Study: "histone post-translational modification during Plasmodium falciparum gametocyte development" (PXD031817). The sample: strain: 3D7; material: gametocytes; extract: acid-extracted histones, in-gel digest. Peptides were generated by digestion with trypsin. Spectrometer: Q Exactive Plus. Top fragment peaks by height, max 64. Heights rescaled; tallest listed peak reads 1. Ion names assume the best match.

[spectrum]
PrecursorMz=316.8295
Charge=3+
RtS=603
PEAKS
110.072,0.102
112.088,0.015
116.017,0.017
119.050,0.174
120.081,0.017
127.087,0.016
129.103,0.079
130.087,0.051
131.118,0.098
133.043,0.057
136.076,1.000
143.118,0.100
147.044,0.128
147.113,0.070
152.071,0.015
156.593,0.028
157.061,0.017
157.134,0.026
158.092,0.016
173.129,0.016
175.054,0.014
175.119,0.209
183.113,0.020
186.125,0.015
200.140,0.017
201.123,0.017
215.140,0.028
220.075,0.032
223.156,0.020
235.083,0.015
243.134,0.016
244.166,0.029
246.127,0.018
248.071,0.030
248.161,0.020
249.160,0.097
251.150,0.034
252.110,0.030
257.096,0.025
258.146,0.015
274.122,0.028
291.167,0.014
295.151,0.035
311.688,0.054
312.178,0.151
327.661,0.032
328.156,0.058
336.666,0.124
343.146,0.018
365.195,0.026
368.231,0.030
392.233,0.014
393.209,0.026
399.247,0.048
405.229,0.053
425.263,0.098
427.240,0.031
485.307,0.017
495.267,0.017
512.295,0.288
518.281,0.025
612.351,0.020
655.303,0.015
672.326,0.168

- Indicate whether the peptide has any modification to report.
  Yes. What should be reported: carbamidomethylation on C3.

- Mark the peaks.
  175.119 [y(1)] | 312.178 [y(2)] | 156.593 [y(2)^2] | 425.263 [y(3)] | 512.295 [y(4)] | 672.326 [y(5)] | 336.666 [y(5)^2] | 393.209 [y(6)^2] | 158.092 [y(1)-NH3] | 295.151 [y(2)-NH3] | 495.267 [y(4)-NH3] | 655.303 [y(5)-NH3] | 327.661 [y(5)-H2O^2] | 328.156 [y(5)-NH3^2] | 249.160 [a(2)] | 173.129 [int(SI-CO)] | 183.113 [int(SI-H2O)] | 201.123 [int(SI)] | 220.075 [int(C[+57.0215]S-CO)] | 223.156 [int(IH-CO)] | 246.127 [int(LC[+57.0215]-CO)] | 248.071 [int(C[+57.0215]S)] | 251.150 [int(IH)] | 274.122 [int(LC[+57.0215])] | 110.072 [H immonium] | 112.088 [R-NH3 immonium] | 133.043 [C(cam) immonium] | 136.076 [Y immonium]

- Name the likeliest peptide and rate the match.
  {"YLC[+57.0215]SIHR": "99%"}